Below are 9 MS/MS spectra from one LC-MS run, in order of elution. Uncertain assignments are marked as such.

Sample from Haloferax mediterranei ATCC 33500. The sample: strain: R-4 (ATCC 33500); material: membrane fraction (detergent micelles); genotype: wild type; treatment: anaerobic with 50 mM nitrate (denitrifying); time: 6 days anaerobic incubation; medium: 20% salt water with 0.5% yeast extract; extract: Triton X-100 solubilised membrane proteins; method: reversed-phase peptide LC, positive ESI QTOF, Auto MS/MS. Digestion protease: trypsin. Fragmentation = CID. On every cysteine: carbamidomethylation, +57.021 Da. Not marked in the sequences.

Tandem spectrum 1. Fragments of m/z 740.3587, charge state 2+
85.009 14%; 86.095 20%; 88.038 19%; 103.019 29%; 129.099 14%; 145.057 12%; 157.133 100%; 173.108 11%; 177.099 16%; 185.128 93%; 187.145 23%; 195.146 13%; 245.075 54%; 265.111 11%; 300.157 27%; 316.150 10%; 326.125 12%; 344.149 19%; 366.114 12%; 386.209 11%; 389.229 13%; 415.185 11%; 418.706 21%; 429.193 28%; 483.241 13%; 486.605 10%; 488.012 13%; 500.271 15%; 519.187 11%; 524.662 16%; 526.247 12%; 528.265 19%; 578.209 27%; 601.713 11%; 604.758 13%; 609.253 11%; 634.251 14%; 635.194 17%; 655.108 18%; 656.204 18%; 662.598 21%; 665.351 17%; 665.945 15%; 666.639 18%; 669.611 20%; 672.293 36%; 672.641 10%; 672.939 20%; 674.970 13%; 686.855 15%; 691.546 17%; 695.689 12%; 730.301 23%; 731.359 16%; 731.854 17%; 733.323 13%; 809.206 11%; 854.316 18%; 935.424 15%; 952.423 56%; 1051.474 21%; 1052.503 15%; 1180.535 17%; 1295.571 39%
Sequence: ALDEVN(+0.98)DGFEELK
Confidence in the match: 0.50
Identified fragments: 86.095 [immonium L/I]; 88.038 [immonium D]; 157.133 [a2]; 185.128 [b2]; 300.157 [b3]; 429.193 [b4]; 500.271 [y4-H2O]; 526.247 [y9^2]; 528.265 [b5]; 665.351 [y5]; 952.423 [y8]; 1051.474 [y9]; 1180.535 [y10]; 1295.571 [y11]

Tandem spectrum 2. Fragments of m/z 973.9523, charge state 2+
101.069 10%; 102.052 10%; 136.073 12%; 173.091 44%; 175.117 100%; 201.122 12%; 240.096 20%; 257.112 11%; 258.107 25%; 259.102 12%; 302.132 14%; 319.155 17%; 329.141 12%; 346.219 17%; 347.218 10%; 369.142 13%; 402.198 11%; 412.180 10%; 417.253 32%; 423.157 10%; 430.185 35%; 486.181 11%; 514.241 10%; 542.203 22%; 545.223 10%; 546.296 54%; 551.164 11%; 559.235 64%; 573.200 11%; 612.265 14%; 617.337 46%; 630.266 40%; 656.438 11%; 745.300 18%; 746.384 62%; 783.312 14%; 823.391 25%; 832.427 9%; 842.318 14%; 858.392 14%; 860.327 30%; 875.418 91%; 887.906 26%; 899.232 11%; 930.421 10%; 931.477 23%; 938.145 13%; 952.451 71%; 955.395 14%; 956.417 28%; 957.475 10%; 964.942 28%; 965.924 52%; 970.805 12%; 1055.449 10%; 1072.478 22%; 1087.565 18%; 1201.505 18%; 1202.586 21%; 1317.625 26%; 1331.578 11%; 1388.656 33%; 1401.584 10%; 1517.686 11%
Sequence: TAEQEADDIVEEAEAK(+43.01)R
Confidence in the match: 0.85
Calculated monoisotopic mass: 1945.8865 Da | Error: +1.8 ppm | Intensity explained: 72%
Identified fragments: 101.069 [immonium Q]; 173.091 [b2]; 175.117 [y1]; 240.096 [internal-EQ-H2O]; 258.107 [internal-EQ]; 302.132 [b3]; 329.141 [internal-AEQ]; 346.219 [y2]; 402.198 [a4]; 412.180 [b4-H2O]; 417.253 [y3]; 430.185 [b4]; 542.203 [b5-NH3]; 546.296 [y4]; 559.235 [b5]; 612.265 [b6-H2O]; 617.337 [y5]; 630.266 [b6]; 745.300 [b7]; 746.384 [y6]; 823.391 [y14^2]; 842.318 [b8-H2O]; 858.392 [y7-NH3]; 860.327 [b8]; 875.418 [y7]; 887.906 [y15^2]; 955.395 [b9-H2O]; 957.475 [y8-NH3]; 964.942 [precursor-H2O^2]; 1055.449 [b10-NH3]; 1072.478 [b10]; 1087.565 [y9]; 1201.505 [b11]; 1202.586 [y10]; 1317.625 [y11]; 1388.656 [y12]; 1401.584 [b13]; 1517.686 [y13]

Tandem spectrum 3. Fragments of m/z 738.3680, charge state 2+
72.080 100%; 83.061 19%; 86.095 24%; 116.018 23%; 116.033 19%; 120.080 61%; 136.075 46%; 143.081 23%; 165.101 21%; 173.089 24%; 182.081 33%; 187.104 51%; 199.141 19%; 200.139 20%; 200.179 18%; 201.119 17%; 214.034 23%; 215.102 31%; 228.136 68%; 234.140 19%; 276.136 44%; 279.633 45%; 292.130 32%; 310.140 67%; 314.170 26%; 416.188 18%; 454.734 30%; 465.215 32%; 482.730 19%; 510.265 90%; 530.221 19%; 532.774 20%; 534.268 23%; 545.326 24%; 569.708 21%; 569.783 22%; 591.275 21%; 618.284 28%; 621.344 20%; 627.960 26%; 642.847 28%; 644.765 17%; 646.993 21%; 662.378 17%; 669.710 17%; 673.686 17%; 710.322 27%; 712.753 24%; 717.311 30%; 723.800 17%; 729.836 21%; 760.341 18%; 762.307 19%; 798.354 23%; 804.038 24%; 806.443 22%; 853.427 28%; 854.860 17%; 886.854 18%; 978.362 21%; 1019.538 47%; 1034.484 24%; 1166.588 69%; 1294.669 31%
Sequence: DVVQLAAHNAFQY
Confidence in the match: 0.40
Identified fragments: 72.080 [immonium V]; 86.095 [immonium L/I]; 120.080 [immonium F]; 136.075 [immonium Y]; 182.081 [y1]; 215.102 [b2]; 292.130 [y2-H2O]; 310.140 [y2]; 314.170 [b3]; 510.265 [b10^2]; 762.307 [y6-NH3]; 1019.538 [b10]; 1166.588 [b11]

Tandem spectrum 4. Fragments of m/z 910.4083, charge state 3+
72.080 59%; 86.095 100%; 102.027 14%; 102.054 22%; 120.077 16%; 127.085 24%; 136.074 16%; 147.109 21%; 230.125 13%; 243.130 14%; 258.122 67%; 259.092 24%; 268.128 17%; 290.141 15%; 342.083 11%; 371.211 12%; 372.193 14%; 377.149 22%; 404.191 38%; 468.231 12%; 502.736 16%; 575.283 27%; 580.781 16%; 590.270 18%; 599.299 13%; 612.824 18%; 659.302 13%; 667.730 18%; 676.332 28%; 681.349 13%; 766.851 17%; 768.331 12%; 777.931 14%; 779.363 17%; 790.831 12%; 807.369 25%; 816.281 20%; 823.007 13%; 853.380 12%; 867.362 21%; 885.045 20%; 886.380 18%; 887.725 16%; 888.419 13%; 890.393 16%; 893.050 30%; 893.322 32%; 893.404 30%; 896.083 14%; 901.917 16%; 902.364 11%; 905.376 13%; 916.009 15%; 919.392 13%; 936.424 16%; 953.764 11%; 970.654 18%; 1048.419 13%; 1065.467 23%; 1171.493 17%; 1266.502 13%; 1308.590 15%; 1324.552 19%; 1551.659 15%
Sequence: WAISSAYNDEEGVEIEEMTK(+43.01)NDR
Confidence in the match: 0.90
Calculated monoisotopic mass: 2728.1923 Da | Error: +4.0 ppm | Intensity explained: 50%
Identified fragments: 72.080 [immonium V]; 86.095 [immonium L/I]; 102.054 [immonium E]; 136.074 [immonium Y]; 230.125 [a2]; 243.130 [internal-EI]; 258.122 [b2]; 259.092 [internal-EE]; 290.141 [y2]; 371.211 [b3]; 404.191 [y3]; 575.283 [y4]; 580.781 [y9-H2O^2]; 659.302 [y5-NH3]; 676.332 [y5]; 779.363 [b7]; 807.369 [y6]; 893.404 [b8]; 919.392 [y7-NH3]; 936.424 [y7]; 1048.419 [y8-NH3]; 1065.467 [y8]; 1171.493 [y20-NH3^2]; 1266.502 [b11]; 1551.659 [b14]

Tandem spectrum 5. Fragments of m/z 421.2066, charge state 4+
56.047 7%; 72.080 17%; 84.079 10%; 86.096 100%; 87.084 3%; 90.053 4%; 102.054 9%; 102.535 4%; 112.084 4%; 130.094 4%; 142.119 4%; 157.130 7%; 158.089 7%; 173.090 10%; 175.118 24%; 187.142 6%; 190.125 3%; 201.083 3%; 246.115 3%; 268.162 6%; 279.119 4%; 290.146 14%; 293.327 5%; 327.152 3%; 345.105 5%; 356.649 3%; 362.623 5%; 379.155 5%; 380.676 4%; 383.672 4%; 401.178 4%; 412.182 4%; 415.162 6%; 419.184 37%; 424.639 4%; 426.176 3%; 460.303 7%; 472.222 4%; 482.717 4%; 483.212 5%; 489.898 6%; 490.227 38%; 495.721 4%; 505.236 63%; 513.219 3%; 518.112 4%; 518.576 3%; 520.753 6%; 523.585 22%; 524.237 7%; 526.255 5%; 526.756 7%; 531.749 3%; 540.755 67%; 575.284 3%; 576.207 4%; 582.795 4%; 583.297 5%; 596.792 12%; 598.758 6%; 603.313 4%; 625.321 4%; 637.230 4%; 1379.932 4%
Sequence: LTAEVEVVEALAEDR + a calcium ion in place of two protons (+37.947 Da) (site open)
Confidence in the match: 0.40
Identified fragments: 72.080 [immonium V]; 86.096 [immonium L/I]; 102.054 [immonium E]; 175.118 [y1]; 187.142 [a2]; 268.162 [b3-H2O]; 290.146 [y2]; 401.178 [y3-H2O]; 419.184 [y3]; 472.222 [y4-H2O]; 490.227 [y4]; 603.313 [y5]

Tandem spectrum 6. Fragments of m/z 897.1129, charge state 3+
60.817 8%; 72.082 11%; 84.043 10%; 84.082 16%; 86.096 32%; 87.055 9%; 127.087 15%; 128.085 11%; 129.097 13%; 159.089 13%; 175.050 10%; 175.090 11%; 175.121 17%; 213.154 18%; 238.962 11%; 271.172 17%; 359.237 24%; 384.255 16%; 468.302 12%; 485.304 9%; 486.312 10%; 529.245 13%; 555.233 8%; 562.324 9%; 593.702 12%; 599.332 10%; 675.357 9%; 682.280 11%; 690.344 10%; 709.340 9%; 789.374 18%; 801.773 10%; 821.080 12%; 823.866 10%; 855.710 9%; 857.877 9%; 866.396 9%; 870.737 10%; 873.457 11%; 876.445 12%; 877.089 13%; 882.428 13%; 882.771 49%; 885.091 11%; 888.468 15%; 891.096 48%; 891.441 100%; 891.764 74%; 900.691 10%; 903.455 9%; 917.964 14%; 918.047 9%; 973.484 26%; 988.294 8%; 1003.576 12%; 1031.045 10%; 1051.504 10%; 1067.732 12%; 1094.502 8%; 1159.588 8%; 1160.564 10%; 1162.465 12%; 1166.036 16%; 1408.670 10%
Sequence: unknown

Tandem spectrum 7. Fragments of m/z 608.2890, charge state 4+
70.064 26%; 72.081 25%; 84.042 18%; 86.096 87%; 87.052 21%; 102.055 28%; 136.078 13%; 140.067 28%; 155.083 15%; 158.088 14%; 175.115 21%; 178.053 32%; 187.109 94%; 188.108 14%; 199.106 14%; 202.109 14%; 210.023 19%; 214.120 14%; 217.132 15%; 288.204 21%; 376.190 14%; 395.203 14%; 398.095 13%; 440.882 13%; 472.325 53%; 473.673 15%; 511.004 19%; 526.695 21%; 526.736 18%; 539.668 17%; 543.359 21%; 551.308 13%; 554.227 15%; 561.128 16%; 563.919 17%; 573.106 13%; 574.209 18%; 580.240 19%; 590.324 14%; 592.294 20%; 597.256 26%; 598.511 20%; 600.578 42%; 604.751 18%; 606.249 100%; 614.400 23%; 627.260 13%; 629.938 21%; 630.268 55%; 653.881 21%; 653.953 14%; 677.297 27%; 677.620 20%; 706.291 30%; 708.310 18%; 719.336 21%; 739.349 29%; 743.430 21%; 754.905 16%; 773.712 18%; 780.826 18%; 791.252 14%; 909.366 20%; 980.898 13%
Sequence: DVTRPEGEEVFNFEEAAAILR with a calcium ion in place of two protons (+37.947 Da); the site is not settled
Confidence in the match: 0.40
Identified fragments: 70.064 [immonium P]; 72.081 [immonium V]; 86.096 [immonium L/I]; 102.055 [immonium E]; 187.109 [a2]; 214.120 [internal-AAA]; 288.204 [y2]; 376.190 [internal-EVF]; 472.325 [y4]; 543.359 [y5]; 614.400 [y6]; 706.291 [b12^2]; 739.349 [y19^3]; 743.430 [y7]; 754.905 [y13^2]

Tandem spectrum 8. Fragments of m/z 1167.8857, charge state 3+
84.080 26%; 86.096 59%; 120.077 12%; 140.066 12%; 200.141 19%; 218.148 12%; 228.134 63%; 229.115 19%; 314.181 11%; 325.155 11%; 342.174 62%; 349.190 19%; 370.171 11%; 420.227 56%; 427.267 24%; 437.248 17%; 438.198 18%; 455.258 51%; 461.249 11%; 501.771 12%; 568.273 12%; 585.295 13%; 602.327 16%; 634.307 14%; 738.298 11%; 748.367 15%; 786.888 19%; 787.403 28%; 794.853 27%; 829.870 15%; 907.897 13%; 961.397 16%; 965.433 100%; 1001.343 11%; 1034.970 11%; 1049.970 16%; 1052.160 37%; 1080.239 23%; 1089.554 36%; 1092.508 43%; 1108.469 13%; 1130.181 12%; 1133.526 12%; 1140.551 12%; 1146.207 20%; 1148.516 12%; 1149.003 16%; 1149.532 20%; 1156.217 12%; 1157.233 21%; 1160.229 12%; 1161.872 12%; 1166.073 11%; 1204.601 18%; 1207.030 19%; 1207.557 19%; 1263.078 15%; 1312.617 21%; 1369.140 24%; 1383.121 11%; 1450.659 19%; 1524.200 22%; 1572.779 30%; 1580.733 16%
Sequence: LNNLFYNVEVVEDAGVDPASIDSPSALVDAMAK and a calcium ion in place of two protons (+37.947 Da), position not fixed by the fragments
Confidence in the match: 0.40
Identified fragments: 84.080 [immonium K-NH3]; 86.096 [immonium L/I]; 200.141 [a2]; 218.148 [y2]; 228.134 [b2]; 229.115 [internal-VE]; 314.181 [a3]; 325.155 [b3-NH3]; 342.174 [b3]; 349.190 [y3]; 420.227 [y4]; 427.267 [a4]; 437.248 [b4-H2O]; 455.258 [b4]; 501.771 [y10^2]; 585.295 [b5-NH3]; 602.327 [b5]; 748.367 [b6-NH3]; 786.888 [y16^2]; 1089.554 [y11]; 1130.181 [y32^3]; 1148.516 [y23^2]; 1161.872 [precursor-H2O^3]; 1204.601 [y12]; 1369.140 [y27^2]; 1450.659 [y28^2]; 1524.200 [y29^2]; 1572.779 [y16]; 1580.733 [y30^2]

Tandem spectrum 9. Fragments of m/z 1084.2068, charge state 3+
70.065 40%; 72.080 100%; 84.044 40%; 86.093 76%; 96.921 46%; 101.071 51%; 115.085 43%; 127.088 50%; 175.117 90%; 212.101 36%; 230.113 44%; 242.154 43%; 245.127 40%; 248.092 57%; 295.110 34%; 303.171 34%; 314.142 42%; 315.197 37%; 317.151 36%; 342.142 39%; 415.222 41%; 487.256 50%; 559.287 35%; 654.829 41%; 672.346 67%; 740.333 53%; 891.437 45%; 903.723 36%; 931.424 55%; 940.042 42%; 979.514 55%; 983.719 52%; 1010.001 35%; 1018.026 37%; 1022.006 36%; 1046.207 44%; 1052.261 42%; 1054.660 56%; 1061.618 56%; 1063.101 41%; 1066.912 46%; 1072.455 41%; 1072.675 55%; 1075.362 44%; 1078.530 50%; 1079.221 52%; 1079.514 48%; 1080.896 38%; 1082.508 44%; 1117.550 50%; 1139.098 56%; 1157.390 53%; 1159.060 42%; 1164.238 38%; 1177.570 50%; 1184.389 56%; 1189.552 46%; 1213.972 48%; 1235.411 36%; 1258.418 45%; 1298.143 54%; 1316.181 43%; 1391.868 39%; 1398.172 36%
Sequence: not identified